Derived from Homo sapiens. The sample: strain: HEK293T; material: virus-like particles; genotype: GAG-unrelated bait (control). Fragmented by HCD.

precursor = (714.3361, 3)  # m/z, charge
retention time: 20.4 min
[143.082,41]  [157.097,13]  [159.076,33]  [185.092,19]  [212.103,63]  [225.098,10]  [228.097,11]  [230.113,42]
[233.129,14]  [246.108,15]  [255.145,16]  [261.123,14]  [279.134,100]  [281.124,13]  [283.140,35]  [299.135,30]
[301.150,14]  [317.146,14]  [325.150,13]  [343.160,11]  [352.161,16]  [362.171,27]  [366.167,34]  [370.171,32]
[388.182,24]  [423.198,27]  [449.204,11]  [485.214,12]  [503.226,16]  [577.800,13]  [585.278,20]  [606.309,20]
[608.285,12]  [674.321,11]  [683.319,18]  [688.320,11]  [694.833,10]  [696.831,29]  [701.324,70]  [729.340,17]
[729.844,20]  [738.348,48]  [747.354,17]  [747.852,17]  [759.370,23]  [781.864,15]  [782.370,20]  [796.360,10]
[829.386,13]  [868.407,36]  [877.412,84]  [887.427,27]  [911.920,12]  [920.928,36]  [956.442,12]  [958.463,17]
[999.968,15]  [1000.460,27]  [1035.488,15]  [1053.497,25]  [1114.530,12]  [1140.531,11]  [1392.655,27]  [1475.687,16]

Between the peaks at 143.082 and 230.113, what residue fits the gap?
The difference is 87.031, which corresponds to serine (S), residue mass 87.032.

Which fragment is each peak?
279.13: y2+ +PY, 366.17: y3+ +S, 503.23: y4+ +H, 701.32: y6+ +PT, 887.43: y8+ +SV, 958.46: y9+ +A, 1392.66: y13+, 696.83: y13++, 747.35: y14++ +T, 877.41: y16++ +PY, 920.93: y17++ +S, 956.44: y18++ +A, 999.97: y19++ +S, 1035.49: y20++ +A, 143.08: b2+ +AA, 230.11: b3+ +S, 301.15: b4+ +A, 388.18: b5+ +S, 261.12: y2-H2O+, 485.21: y4-H2O+, 683.32: y6-H2O+, 1475.69: y14-H2O+, 738.35: y14-H2O++, 868.41: y16-H2O++, 911.92: y17-H2O++, 212.10: b3-H2O+, 283.14: b4-H2O+, 370.17: b5-H2O+, 157.10: int. SP-CO, 159.08: int. AS, 185.09: int. SP, 225.10: int. HS, 228.10: int. SAS-H2O, 246.11: int. SAS, 317.15: int. ASAS, 343.16: int. SASP, 362.17: int. PYT, 423.20: int. PTHS, 449.20: int. SPYT, 747.85: y14++ 13C

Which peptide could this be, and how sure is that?
AASASPYTPEHAASVPTHSPY
How sure: 0.99
Runners-up: nothing close

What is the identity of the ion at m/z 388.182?
Ion b5+ is the peak at m/z 388.182: the first 5 residues (AASAS), charge 1+.

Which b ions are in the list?
b2, b3, b4 and b5.

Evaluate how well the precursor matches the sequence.
From the calculated m/z, 714.3360, an error of +0.2 ppm follows.

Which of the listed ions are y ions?
y2, y3, y4, y6, y8, y9, y13, y14, y16, y17, y18, y19 and y20.